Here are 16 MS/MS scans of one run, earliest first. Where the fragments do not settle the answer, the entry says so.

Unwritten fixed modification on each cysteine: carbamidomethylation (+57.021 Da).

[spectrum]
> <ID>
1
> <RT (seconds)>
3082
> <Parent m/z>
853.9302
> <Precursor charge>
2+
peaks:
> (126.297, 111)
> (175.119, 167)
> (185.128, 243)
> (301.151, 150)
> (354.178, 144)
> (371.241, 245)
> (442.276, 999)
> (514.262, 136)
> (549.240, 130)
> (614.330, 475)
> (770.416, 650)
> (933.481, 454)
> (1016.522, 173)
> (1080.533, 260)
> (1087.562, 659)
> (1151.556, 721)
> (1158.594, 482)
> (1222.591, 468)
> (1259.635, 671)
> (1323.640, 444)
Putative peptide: IAAQTAAM[Oxidation]YGVGDAPVR (prob. 99%)
Bond coverage: 10 of 16 | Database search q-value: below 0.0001 | Source protein: Transmembrane protein 214-A (LOC101267991, A0A3Q7GIR6) | Taxon: Solanum lycopersicum | Order not fixed by the main ion series: I1-A2, A3-Q4, A7-M8, G10-V11, G12-D13, P15-V16
Fragment matches: {"y1": 175.12, "b2": 185.13, "AQT internal": 301.15, "y3": 371.24, "y4": 442.28, "y6": 614.33, "y8": 770.42, "y9": 933.48, "y10-CH4SO": 1016.52, "y11-CH4SO": 1087.56, "y11": 1151.56, "y12-CH4SO": 1158.59, "y12": 1222.59, "y13-CH4SO": 1259.64, "y13": 1323.64}

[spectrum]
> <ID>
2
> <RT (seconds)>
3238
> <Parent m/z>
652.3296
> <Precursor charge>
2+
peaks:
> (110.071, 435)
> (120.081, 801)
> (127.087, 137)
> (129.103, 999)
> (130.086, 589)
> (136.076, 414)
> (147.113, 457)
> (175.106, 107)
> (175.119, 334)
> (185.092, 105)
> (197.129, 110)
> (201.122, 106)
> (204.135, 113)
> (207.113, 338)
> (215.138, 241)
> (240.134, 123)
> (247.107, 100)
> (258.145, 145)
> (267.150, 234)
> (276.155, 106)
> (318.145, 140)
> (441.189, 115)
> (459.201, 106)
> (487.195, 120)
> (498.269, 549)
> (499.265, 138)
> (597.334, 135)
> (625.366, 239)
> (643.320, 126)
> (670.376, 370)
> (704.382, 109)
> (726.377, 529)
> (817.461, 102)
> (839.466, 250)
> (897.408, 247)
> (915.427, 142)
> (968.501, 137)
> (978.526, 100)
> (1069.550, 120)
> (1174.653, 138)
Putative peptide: AYTEIEVPPER (prob. 99%)
Bond coverage: 7 of 10 | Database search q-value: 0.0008 | Order not fixed by the main ion series: A1-Y2, P8-E10
Fragment matches: {"imm. Y": 136.08, "y1": 175.12, "a2": 207.11, "b3-H2O": 318.15, "y4": 498.27, "y5": 597.33, "p-H2O 2+": 643.32, "y6": 726.38, "y7": 839.47, "y8": 968.50, "y9": 1069.55}

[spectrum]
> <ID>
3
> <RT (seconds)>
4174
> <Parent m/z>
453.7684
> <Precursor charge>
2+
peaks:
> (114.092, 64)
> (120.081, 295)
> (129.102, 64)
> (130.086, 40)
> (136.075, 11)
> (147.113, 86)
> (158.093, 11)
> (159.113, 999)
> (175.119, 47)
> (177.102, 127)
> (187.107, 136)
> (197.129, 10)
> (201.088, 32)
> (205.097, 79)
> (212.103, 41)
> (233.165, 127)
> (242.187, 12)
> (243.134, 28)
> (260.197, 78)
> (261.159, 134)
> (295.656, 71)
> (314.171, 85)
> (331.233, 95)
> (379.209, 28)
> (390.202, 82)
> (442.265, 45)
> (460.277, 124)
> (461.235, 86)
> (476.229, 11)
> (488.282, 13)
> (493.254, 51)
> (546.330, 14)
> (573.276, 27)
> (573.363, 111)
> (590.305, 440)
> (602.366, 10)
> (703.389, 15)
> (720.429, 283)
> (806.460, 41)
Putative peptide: SVFLEALK (prob. 99%)
Bond coverage: 6 of 7 | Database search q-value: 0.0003 | Source protein: Chitin-binding type-1 domain-containing protein (LOC101243897, A0A3Q7GW82) | Taxon: Solanum lycopersicum | Order not fixed by the main ion series: S1-V2
Fragment matches: {"imm. F": 120.08, "y1-H2O": 129.10, "y1-NH3": 130.09, "y1": 147.11, "a2": 159.11, "b2": 187.11, "EA internal": 201.09, "FL-CO internal": 233.17, "y2-H2O": 242.19, "LE internal": 243.13, "y2": 260.20, "FL internal": 261.16, "LEA internal": 314.17, "y3": 331.23, "FLE internal": 390.20, "y4-H2O": 442.27, "y4": 460.28, "y5": 573.36, "y6": 720.43}

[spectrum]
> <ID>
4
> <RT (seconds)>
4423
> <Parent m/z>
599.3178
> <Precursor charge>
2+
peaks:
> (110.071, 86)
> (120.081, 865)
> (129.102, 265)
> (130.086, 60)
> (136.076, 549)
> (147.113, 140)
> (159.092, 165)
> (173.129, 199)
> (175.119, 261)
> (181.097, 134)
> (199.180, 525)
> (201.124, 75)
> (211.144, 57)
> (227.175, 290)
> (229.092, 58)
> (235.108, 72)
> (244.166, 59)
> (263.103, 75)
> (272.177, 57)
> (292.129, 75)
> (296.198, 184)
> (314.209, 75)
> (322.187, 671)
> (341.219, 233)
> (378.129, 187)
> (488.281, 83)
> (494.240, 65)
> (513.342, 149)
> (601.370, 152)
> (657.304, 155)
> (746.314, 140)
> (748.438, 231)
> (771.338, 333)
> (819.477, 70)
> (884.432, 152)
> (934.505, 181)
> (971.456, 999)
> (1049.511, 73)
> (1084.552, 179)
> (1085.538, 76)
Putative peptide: ILSLNYGDFR (prob. 99%)
Bond coverage: 8 of 9 | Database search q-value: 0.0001 | Source protein: NTF2 domain-containing protein (A0A3Q7HJ32) | Taxon: Solanum lycopersicum | Order not fixed by the main ion series: G7-D8
Fragment matches: {"imm. F": 120.08, "imm. Y": 136.08, "LS-CO internal": 173.13, "y1": 175.12, "a2": 199.18, "LS internal": 201.12, "b2": 227.18, "DF-CO internal": 235.11, "DF internal": 263.10, "b3-H2O": 296.20, "b3": 314.21, "y2": 322.19, "y4": 494.24, "y5": 657.30, "y6": 771.34, "y7": 884.43, "y8": 971.46, "y9": 1084.55}

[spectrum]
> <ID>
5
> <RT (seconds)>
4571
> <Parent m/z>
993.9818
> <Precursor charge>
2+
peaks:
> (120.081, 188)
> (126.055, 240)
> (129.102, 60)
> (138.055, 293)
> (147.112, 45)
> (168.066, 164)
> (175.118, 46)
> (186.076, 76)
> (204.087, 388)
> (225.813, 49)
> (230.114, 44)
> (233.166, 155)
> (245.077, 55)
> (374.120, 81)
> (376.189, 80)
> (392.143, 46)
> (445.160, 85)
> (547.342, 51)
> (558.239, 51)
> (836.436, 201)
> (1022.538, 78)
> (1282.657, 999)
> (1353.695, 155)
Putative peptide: LFDEEAPYSVSSDSLSLK (prob. 90%)
Bond coverage: 7 of 17 | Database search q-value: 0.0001 | Source protein: Protein KAKU4 (A0A3Q7HHA9) | Taxon: Solanum lycopersicum | Order not fixed by the main ion series: L1-D3, P7-Y8, S9-V10, S11-D13, S14-L17
Fragment matches: {"imm. F": 120.08, "y1-H2O": 129.10, "y1": 147.11, "a2": 233.17, "DE internal": 245.08, "DEE internal": 374.12, "b3": 376.19, "FDE internal": 392.14, "DEEA internal": 445.16, "y5": 547.34, "y8": 836.44, "y10": 1022.54, "y12": 1282.66, "y13": 1353.70}

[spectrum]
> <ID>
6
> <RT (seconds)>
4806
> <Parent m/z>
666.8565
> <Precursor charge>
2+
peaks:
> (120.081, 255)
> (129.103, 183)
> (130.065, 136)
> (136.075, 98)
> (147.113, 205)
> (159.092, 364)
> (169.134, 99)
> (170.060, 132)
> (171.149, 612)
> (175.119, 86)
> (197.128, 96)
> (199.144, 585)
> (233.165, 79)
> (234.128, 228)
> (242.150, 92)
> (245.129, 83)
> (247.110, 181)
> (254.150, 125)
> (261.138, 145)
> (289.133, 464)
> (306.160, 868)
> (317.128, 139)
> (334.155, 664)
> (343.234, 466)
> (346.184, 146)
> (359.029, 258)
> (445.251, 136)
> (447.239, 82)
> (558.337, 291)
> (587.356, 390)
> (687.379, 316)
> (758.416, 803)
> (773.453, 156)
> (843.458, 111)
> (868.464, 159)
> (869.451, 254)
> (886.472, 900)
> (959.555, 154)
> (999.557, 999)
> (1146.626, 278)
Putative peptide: WFIQAELVNGR (prob. 99%)
Bond coverage: 9 of 10 | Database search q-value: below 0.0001 | Order not fixed by the main ion series: N9-G10
Fragment matches: {"imm. F": 120.08, "imm. W": 159.09, "y1": 175.12, "IQ internal": 242.15, "a2": 306.16, "b2": 334.16, "y3": 346.18, "y4": 445.25, "b3": 447.24, "y5": 558.34, "y6": 687.38, "y7": 758.42, "y8-H2O": 868.46, "y8-NH3": 869.45, "y8": 886.47, "y9": 999.56, "y10": 1146.63}

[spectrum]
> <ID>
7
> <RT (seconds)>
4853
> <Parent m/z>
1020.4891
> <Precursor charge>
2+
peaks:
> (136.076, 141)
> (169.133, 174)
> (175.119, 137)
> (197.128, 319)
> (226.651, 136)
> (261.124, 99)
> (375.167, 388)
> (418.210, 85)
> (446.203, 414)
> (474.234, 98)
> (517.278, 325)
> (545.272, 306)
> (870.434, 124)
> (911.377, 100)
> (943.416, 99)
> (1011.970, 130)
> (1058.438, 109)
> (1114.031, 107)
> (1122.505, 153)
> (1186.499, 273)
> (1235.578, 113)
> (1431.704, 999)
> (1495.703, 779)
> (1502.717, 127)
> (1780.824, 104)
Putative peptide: VPYNAPVIQFSSWM[Oxidation]GGDR (prob. 90%)
Bond coverage: 7 of 17 | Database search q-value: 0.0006 | Source protein: Phosphoenolpyruvate carboxylase (A0A3Q7IBX1) | Taxon: Solanum lycopersicum | Order not fixed by the main ion series: V1-P2, Y3-N4, P6-I8, S11-D17
Fragment matches: {"imm. Y": 136.08, "a2": 169.13, "y1": 175.12, "b2": 197.13, "PY internal": 261.12, "PYN internal": 375.17, "PYNA internal": 446.20, "b4": 474.23, "a5": 517.28, "b5": 545.27, "y8": 911.38, "p-NH3 2+": 1011.97, "y9": 1058.44, "y10-CH4SO": 1122.51, "y10": 1186.50, "y11-CH4SO": 1235.58, "y13-CH4SO": 1431.70, "y13": 1495.70}

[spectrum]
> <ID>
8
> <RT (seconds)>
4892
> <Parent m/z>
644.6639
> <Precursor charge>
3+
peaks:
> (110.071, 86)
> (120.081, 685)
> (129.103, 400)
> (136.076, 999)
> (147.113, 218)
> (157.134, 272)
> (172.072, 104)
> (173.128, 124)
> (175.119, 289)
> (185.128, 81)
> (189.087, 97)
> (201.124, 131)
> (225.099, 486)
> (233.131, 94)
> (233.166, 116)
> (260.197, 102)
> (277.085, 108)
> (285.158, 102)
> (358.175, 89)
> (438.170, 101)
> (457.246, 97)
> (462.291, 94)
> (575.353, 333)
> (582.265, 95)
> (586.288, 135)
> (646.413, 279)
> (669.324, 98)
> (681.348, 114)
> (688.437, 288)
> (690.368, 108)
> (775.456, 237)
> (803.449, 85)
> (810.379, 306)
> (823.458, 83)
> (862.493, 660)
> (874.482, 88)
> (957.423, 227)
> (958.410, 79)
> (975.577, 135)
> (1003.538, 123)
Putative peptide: SHPPYVEM[Oxidation]ISEAITTLK (prob. 99%)
Bond coverage: 10 of 16 | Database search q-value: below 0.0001 | Source protein: H15 domain-containing protein (LOC101245495, A0A3Q7I852) | Taxon: Solanum lycopersicum | Order not fixed by the main ion series: S1-H2, P3-Y5, V6-E7, A12-I13
Fragment matches: {"imm. H": 110.07, "y1-H2O": 129.10, "imm. Y": 136.08, "y1": 147.11, "AI-CO internal": 157.13, "IS-CO internal": 173.13, "AI internal": 185.13, "IS internal": 201.12, "b2": 225.10, "y2": 260.20, "EM[Oxidation] internal": 277.09, "PPY internal": 358.18, "PPYV internal": 457.25, "y4": 462.29, "b5": 582.27, "PPYVE internal": 586.29, "y6": 646.41, "y7": 775.46, "b7": 810.38, "y8": 862.49, "b8": 957.42, "y9": 975.58}

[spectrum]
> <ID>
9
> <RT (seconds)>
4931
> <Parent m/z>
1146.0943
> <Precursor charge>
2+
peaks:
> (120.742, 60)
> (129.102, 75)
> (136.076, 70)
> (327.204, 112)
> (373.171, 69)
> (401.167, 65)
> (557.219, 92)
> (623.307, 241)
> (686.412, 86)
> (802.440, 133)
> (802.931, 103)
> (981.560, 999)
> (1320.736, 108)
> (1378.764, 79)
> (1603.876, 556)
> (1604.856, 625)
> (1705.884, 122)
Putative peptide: DLGDSSLPEGPIEPPTPLTEVK (prob. 60%); alternatively other (prob. 40%)
Fragment matches: {"y1-H2O": 129.10, "a4": 373.17, "b4": 401.17, "b6-H2O": 557.22, "PEGPIE internal": 623.31, "y6": 686.41, "y15 2+": 802.44, "y9": 981.56, "y12": 1320.74, "y15": 1603.88}

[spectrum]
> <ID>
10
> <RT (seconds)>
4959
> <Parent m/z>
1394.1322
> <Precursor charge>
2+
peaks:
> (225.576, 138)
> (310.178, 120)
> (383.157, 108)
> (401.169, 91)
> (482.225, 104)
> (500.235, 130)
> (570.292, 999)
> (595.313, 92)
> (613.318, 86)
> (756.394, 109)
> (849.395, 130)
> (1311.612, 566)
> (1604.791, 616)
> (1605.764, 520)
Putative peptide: EGVDVIYSCCPPVPDDIDSVPYYK (prob. 90%)
Bond coverage: 8 of 23 | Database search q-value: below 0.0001 | Order not fixed by the main ion series: E1-D4, Y7-C10, P11-V13, P14-D18, S19-V20, P21-Y22, Y23-K24
Fragment matches: {"y2": 310.18, "b4-H2O": 383.16, "b4": 401.17, "b5-H2O": 482.23, "b5": 500.24, "y4": 570.29, "b6-H2O": 595.31, "b6": 613.32, "y6": 756.39, "y11": 1311.61, "y14": 1604.79}

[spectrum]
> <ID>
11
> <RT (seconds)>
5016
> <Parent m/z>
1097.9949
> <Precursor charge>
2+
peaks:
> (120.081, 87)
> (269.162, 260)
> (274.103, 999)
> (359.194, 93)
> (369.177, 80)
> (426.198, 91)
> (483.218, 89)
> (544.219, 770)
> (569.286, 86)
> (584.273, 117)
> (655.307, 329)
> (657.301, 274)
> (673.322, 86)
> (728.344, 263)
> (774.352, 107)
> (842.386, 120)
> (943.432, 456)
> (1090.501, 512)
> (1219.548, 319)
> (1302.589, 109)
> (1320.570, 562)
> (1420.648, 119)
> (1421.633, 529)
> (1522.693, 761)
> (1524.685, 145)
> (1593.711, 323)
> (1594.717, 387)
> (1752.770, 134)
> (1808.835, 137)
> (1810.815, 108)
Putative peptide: TGDLGGTATTTEFTNAICDHL (prob. 99%)
Bond coverage: 14 of 20 | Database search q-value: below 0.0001 | Source protein: Isopropylmalate dehydrogenase-like domain-containing protein (A0A3Q7HUE5) | Taxon: Solanum lycopersicum | Order not fixed by the main ion series: T1-D3, G5-T7, C18-D19, H20-L21
Fragment matches: {"imm. F": 120.08, "y2": 269.16, "b3": 274.10, "b4-H2O": 369.18, "b5-H2O": 426.20, "b6-H2O": 483.22, "y4": 544.22, "b7-H2O": 584.27, "b8-H2O": 655.31, "y5": 657.30, "b8": 673.32, "y6": 728.34, "b9": 774.35, "y7": 842.39, "y8": 943.43, "y9": 1090.50, "y10": 1219.55, "y11-H2O": 1302.59, "y11": 1320.57, "y12": 1421.63, "y13": 1522.69, "y14": 1593.71, "y14 M+1": 1594.72, "y17": 1808.84}

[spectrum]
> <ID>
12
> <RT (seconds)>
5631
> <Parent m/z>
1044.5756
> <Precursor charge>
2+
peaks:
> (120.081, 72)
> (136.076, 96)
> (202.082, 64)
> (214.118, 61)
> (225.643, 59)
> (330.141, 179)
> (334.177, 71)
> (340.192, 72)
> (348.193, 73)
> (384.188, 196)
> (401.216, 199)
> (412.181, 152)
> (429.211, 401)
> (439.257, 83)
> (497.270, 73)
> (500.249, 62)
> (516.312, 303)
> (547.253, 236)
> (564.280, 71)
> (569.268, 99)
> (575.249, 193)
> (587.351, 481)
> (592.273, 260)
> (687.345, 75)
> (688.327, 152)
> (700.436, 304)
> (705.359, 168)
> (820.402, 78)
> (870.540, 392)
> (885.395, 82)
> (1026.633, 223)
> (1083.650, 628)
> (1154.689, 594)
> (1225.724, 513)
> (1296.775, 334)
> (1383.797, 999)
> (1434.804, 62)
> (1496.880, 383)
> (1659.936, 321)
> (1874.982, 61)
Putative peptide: AGSNVYISAAAGGVGIIAGQLAK (prob. 99%)
Bond coverage: 13 of 22 | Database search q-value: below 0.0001 | Source protein: Enoyl reductase (ER) domain-containing protein (LOC101244392, A0A3Q7HD58) | Taxon: Solanum lycopersicum | Order not fixed by the main ion series: A1-N4, G13-V14, G15-I16, G19-K23
Fragment matches: {"imm. Y": 136.08, "SN internal": 202.08, "NV internal": 214.12, "b4": 330.14, "a5": 401.22, "b5-NH3": 412.18, "b5": 429.21, "y5": 516.31, "a6": 564.28, "b6-NH3": 575.25, "y6": 587.35, "b6": 592.27, "b7-H2O": 687.35, "b7-NH3": 688.33, "y7": 700.44, "b7": 705.36, "y9": 870.54, "y11": 1026.63, "y12": 1083.65, "y13": 1154.69, "y14": 1225.72, "y15": 1296.78, "y16": 1383.80, "y17": 1496.88, "y18": 1659.94}

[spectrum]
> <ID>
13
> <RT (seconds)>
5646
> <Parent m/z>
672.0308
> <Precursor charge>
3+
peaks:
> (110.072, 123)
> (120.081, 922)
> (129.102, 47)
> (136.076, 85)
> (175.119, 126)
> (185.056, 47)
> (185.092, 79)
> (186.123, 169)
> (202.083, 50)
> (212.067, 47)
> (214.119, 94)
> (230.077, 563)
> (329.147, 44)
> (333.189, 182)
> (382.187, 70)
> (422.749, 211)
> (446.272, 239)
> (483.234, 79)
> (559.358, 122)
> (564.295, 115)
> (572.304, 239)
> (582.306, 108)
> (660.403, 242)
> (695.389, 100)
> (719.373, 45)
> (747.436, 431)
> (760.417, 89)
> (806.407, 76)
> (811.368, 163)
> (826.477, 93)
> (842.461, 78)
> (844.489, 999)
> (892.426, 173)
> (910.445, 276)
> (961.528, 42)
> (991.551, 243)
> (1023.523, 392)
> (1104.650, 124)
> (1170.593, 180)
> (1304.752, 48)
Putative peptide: DNVPFHTVIFPSTLLGTR (prob. 99%)
Bond coverage: 13 of 17 | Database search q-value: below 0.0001 | Source protein: methionine--tRNA ligase (A0A3Q7I1F3) | Taxon: Solanum lycopersicum | Order not fixed by the main ion series: D1-N2, P4-H6, G16-T17
Fragment matches: {"imm. H": 110.07, "imm. F": 120.08, "y1": 175.12, "PS internal": 185.09, "NV-CO internal": 186.12, "a2": 202.08, "b2-H2O": 212.07, "NV internal": 214.12, "b2": 230.08, "b3": 329.15, "y3": 333.19, "PFH internal": 382.19, "y8 2+": 422.75, "y4": 446.27, "PFHT internal": 483.23, "y5": 559.36, "PFHTV internal": 582.31, "y6": 660.40, "PFHTVI internal": 695.39, "b13-H2O 2+": 719.37, "y7": 747.44, "b7": 811.37, "y8-H2O": 826.48, "y8": 844.49, "b8-H2O": 892.43, "b8": 910.45, "y9": 991.55, "b9": 1023.52, "y10": 1104.65, "b10": 1170.59, "y12": 1304.75}

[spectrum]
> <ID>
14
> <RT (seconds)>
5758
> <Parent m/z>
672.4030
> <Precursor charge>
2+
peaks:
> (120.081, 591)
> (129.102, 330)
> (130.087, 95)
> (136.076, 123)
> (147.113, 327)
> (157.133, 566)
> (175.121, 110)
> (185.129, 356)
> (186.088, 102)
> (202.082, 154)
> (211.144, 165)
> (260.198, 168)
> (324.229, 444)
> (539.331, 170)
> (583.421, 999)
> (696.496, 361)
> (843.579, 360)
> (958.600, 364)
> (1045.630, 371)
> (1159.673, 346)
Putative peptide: IANSDFLPLLIK (prob. 99%)
Bond coverage: 8 of 11 | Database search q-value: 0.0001 | Source protein: Uncharacterized protein (LOC101268761, A0A3Q7HCK4) | Taxon: Solanum lycopersicum | Order not fixed by the main ion series: I1-A2, P8-L10
Fragment matches: {"imm. F": 120.08, "y1-H2O": 129.10, "y1-NH3": 130.09, "y1": 147.11, "a2": 157.13, "b2": 185.13, "AN internal": 186.09, "NS internal": 202.08, "LP internal": 211.14, "y2": 260.20, "LPL internal": 324.23, "y5": 583.42, "y6": 696.50, "y7": 843.58, "y8": 958.60, "y9": 1045.63, "y10": 1159.67}

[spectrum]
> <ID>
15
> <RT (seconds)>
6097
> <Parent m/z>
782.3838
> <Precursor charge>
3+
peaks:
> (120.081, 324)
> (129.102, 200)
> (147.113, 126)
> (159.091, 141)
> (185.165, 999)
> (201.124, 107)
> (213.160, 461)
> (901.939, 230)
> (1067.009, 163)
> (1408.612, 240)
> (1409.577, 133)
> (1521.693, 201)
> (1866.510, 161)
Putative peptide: IVADGSPAILHFWASWCEASK (prob. 90%)
Bond coverage: 5 of 20 | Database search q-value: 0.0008 | Source protein: Thioredoxin domain-containing protein (LOC101246589, A0A3Q7F5W7) | Taxon: Solanum lycopersicum | Order not fixed by the main ion series: I1-V2, A3-S6, P7-I9, H11-S20
Fragment matches: {"imm. F": 120.08, "y1-H2O": 129.10, "y1": 147.11, "imm. W": 159.09, "a2": 185.17, "b2": 213.16, "y15 2+": 901.94, "y11": 1408.61, "y12": 1521.69}

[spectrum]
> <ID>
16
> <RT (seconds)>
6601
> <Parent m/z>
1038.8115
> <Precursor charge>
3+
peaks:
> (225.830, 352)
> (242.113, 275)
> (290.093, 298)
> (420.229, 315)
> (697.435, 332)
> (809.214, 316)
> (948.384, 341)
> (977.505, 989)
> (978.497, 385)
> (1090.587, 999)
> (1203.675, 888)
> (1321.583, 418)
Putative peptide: SPGEECDKVFTAMCNGQIIDSLLECLK (prob. 60%); alternatively other (prob. 40%)
Fragment matches: {"b3": 242.11, "y3": 420.23, "y8": 977.51, "y9": 1090.59, "y10": 1203.68, "b12": 1321.58}

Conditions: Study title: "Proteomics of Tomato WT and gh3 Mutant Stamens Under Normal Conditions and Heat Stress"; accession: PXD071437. The sample was taken from Solanum lycopersicum. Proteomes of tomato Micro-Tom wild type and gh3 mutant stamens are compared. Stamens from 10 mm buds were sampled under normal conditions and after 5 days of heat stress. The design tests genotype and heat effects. The sample: strain: Micro-Tom; material: stamens from 10 mm floral buds. Digestion enzyme: trypsin. The peptides were measured on Q Exactive.